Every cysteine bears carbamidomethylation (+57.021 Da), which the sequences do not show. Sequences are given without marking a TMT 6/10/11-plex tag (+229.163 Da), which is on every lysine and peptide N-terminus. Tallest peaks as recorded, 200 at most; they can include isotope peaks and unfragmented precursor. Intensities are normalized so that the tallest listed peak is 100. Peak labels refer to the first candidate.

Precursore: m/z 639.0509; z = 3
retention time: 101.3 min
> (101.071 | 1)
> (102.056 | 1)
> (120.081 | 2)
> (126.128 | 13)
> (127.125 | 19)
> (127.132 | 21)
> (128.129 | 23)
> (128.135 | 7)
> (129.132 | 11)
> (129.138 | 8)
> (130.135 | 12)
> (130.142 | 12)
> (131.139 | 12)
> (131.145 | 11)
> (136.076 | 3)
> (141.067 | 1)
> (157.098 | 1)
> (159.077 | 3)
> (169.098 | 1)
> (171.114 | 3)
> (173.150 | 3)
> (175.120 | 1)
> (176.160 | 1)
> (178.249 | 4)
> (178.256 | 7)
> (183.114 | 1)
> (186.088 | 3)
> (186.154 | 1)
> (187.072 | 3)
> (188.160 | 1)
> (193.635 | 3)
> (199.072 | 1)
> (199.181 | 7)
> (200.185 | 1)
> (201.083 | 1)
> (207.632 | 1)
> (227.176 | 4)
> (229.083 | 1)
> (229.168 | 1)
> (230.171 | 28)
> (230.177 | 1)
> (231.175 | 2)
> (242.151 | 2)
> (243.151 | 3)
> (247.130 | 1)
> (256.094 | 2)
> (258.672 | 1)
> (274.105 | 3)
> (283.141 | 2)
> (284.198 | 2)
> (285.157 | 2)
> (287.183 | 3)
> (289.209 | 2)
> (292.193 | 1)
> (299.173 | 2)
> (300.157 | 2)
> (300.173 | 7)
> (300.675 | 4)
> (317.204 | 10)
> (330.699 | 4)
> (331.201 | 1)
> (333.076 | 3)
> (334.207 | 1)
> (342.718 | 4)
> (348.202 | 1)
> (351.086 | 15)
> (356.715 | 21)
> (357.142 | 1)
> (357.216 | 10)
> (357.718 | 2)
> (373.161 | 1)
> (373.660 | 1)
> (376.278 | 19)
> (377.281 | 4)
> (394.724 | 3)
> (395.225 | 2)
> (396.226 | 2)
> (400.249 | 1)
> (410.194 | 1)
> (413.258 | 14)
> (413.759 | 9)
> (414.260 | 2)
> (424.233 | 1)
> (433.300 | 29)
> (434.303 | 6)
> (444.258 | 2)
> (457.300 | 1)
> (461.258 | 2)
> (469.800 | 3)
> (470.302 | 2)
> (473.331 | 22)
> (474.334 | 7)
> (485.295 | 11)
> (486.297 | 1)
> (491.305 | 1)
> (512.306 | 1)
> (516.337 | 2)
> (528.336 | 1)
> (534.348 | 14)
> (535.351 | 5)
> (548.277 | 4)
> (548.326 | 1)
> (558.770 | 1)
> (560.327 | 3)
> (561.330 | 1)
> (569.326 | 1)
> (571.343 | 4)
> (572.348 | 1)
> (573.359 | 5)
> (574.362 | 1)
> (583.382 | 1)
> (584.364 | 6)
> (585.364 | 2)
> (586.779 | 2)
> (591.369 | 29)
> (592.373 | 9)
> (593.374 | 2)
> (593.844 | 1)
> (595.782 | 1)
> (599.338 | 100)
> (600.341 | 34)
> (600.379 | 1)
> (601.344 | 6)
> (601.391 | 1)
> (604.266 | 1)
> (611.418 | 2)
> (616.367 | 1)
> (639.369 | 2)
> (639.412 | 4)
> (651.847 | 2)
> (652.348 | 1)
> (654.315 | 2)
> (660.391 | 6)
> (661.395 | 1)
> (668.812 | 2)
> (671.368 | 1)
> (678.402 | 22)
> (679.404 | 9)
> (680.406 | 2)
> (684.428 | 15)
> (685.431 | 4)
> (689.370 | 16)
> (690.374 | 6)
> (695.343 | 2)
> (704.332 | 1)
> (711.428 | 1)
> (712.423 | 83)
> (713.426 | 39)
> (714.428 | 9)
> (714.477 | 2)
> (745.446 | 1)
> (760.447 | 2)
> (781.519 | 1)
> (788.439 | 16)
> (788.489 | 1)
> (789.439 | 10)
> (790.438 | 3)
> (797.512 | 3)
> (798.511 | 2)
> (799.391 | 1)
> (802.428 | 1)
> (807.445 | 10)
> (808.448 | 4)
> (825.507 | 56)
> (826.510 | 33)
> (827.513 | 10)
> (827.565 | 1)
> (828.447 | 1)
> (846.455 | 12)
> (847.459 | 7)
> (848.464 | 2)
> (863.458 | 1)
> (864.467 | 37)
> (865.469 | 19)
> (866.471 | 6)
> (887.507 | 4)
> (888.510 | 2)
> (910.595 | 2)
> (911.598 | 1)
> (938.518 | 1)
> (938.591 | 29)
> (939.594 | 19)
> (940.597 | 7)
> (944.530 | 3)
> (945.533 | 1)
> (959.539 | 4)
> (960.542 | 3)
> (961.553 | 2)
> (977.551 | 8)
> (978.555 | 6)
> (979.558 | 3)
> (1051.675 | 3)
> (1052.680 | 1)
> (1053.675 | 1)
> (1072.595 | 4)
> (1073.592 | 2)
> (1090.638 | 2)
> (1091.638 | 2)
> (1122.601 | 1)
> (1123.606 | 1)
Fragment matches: imm E (102.06), reporter ion (126.13), reporter ion (127.13), reporter ion (127.13), reporter ion (128.13), reporter ion (128.14), reporter ion (129.13), reporter ion (129.14), reporter ion (130.14), reporter ion (130.14), reporter ion (131.14), reporter ion (131.15), int. GT-H2O (141.07), int. GT (159.08), int. PA (169.10), int. IG (171.11), int. AN (186.09), int. GE (187.07), int. IL-CO (199.18), int. IL-CO 13C (200.19), int. IL (227.18), tag ion (230.17), tag ion 13C (231.18), int. GES-H2O (256.09), y3-H2O++ (258.67), int. GES (274.11), int. PAN (283.14), int. LIG (284.20), y4-H2O++ (287.18), a1 (289.21), int. ANI (299.17), int. IGE (300.16), b1 (317.20), y5-H2O++ (330.70), y5-H2O++ 13C (331.20), y1 (376.28), y1 13C (377.28), int. PANI (396.23), y2 (433.30), y2 13C (434.30), a3 (457.30), b3 (485.30), b3 13C (486.30), y3-H2O (516.34), y3 (534.35), y3 13C (535.35), a4 (571.34), a4 13C (572.35), y4-H2O (573.36), y4-H2O 13C (574.36), y4 (591.37), y4 13C (592.37), y4 13C2 (593.37), b4 (599.34), b4 13C (600.34), b4 13C2 (601.34), y5-H2O (660.39), y5-H2O 13C (661.40), y5 (678.40), y5 13C (679.40), y5 13C2 (680.41), a5 (684.43), a5 13C (685.43), b5 (712.42), b5 13C (713.43), b5 13C2 (714.43), a6 (797.51), a6 13C (798.51), y6 (807.45), y6 13C (808.45), b6 (825.51), b6 13C (826.51), b6 13C2 (827.51), y7-H2O (846.46), y7-H2O 13C (847.46), y7-H2O 13C2 (848.46), y7 (864.47), y7 13C (865.47), y7 13C2 (866.47), a7 (910.60), a7 13C (911.60), b7 (938.59), b7 13C (939.59), b7 13C2 (940.60), y8-H2O (959.54), y8-H2O 13C (960.54), y8-H2O 13C2 (961.55), y8 (977.55), y8 13C (978.56), y8 13C2 (979.56), b8 (1051.68), b8 13C (1052.68), b8 13C2 (1053.68), y9 (1090.64), y9 13C (1091.64)
Call: SPANILLIGESGTGK
How sure: 0.99
Modifications: only the fixed ones
Molecular formula: C79[13C]8H149N19[15N]2O26
Mass error: +6.1 ppm
Intensity explained: 76%
Cleavages seen: 13 of 14
Source protein: PAS modulated sigma54 specific transcriptional regulator, Fis family (Dhaf_1867, B8FQL8)
Measured neutral mass: 1914.131 Da

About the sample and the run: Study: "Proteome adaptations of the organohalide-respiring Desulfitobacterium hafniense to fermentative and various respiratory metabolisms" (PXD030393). Sampled organism(s): Desulfitobacterium hafniense DCB-2. Experimental condition: strain: DCB-2; material: cells; extract: OFF-Gel peptide fraction; fraction: 07. Proteolysis was carried out with trypsin. Spectra were recorded on Orbitrap Fusion Lumos using HCD fragmentation.